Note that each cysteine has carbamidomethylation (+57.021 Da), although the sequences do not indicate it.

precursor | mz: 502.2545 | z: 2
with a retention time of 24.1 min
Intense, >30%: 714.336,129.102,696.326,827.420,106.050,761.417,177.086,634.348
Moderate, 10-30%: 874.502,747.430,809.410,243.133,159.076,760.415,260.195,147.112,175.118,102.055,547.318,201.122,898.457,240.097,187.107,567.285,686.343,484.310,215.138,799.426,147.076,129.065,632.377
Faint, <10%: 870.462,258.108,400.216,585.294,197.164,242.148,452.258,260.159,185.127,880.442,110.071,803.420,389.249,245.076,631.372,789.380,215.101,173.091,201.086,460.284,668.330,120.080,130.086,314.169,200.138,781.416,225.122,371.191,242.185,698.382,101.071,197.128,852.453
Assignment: EALRDEIAS
Confidence: 99%
Other possibilities: none in contention
Modifications: none
Chemical formula: C41H70N12O17
Precursor mass error: -3.7 ppm
Share of listed intensity explained: 51%
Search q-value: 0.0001
Protein match: Major antigen-like (LOC116302485, A0A6P8ILG1)
Location: 212-220
Measured neutral mass: 1002.494 Da
Peptide ends: one end was not made by the enzyme
Order taken from the database: E1-A2, R4-D5
Peak annotations: [(102.055, "a(1)"), (106.050, "y(1)"), (159.076, "y(2)-H2O"), (173.091, "a(2)"), (177.086, "y(2)"), (185.127, "int. AL"), (201.086, "b(2)"), (215.138, "int. EI-CO"), (225.122, "int. EI-H2O"), (243.133, "int. EI"), (245.076, "int. DE"), (314.169, "b(3)"), (452.258, "b(4)-H2O"), (567.285, "b(5)-H2O"), (585.294, "b(5)"), (686.343, "a(6)"), (696.326, "b(6)-H2O"), (714.336, "b(6)"), (799.426, "a(7)"), (803.420, "y(7)"), (809.410, "b(7)-H2O"), (827.420, "b(7)"), (870.462, "a(8)"), (880.442, "b(8)-H2O"), (898.457, "b(8)")]

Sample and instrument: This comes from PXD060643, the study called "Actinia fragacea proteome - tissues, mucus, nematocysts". The sample comes from Actinia fragacea. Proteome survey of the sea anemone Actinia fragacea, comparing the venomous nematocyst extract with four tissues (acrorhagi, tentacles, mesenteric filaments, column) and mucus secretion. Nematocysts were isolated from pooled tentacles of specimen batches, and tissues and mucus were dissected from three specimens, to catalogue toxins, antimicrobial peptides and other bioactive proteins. Experimental condition: extract: SDT buffer protein extract, trypsin digest. The protein sample was treated with trypsin for digestion. The instrument in this experiment was Q Exactive HF; ions were fragmented by HCD.